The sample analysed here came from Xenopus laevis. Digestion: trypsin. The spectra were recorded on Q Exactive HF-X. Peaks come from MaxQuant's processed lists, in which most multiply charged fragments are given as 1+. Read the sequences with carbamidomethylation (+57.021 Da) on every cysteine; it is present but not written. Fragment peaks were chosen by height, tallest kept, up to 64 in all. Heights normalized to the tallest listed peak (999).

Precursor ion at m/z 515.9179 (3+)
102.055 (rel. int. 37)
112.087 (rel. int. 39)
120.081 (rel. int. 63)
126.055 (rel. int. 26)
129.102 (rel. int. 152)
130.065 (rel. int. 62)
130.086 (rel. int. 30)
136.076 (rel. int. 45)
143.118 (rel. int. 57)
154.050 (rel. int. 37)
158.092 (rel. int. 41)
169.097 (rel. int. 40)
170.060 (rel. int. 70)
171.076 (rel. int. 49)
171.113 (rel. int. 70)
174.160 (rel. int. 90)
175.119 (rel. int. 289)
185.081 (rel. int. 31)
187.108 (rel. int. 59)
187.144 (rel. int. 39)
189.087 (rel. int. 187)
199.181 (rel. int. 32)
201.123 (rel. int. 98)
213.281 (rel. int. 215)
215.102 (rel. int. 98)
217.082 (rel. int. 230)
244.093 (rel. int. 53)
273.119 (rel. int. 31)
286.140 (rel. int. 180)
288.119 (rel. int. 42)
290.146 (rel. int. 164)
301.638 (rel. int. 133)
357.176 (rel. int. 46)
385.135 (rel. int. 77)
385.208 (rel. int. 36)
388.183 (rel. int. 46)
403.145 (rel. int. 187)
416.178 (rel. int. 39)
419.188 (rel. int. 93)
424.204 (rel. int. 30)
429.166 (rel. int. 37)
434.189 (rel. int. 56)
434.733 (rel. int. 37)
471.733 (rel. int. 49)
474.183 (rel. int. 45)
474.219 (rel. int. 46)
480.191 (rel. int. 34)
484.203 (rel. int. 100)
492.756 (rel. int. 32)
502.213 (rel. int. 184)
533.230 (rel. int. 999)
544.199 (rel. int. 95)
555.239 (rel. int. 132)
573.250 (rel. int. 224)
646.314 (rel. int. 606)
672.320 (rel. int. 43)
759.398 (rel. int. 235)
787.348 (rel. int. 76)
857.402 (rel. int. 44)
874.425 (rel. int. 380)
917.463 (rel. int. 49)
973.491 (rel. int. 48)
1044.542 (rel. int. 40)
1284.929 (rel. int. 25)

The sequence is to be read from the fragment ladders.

Taking the precursor at m/z 515.9179 with its charge of 3+, we get a neutral mass of 1544.732 Da.

y ions, from the C-terminus, starting at water plus a proton (19.018):
y1 175.119: +156.101 = R
y2 290.146: +115.027 = D
y3 419.188: +129.042 = E
y4 533.230: +114.042 = N
y5 646.314: +113.084 = L/I
y6 759.398: +113.084 = L/I
y7 874.425: +115.027 = D
y8 973.491: +99.066 = V
What remains between the final y ion and the whole peptide (MH+)? 572.25 = a stretch of undetermined residues

The b series goes from the N-terminus, and its starting value is a proton (1.007):
b2 217.082: +216.075 = a gap consistent with D + T, or E + S
b3 288.119: +71.037 = A
b4 403.145: +115.026 = D
b5 502.213: +99.068 = V
b6 573.250: +71.037 = A
b7 672.320: +99.070 = V
b8 787.348: +115.028 = D

Sequence with mass gaps: [216.075 Da]ADVAVDLLNEDR. L stands for leucine or isoleucine, which have the same mass.

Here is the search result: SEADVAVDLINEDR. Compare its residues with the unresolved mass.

SE weighs 216.075, for the gap of 216.075.
Its calculated mass is 1544.732 Da, and the precursor gives 1544.732.

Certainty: near certain, 99%
Assignments: 175.119 = y1, 290.146 = y2, 419.188 = y3, 533.230 = y4, 646.314 = y5, 759.398 = y6, 874.425 = y7, 973.491 = y8, 217.082 = b2, 288.119 = b3, 403.145 = b4, 502.213 = b5, 573.250 = b6, 672.320 = b7, 787.348 = b8, 158.092 = y1-NH3, 273.119 = y2-NH3, 857.402 = y7-NH3, 385.135 = b4-H2O, 484.203 = b5-H2O, 555.239 = b6-H2O, 189.087 = a2, 474.219 = a5, 143.118 = VA-CO internal, 171.113 = VA internal, 187.108 = DV-CO internal, 215.102 = DV internal, 244.093 = NE internal, 286.140 = ADV internal, 357.176 = INE internal, 385.208 = DVAV internal, 102.055 = E immonium, 112.087 = R-NH3 immonium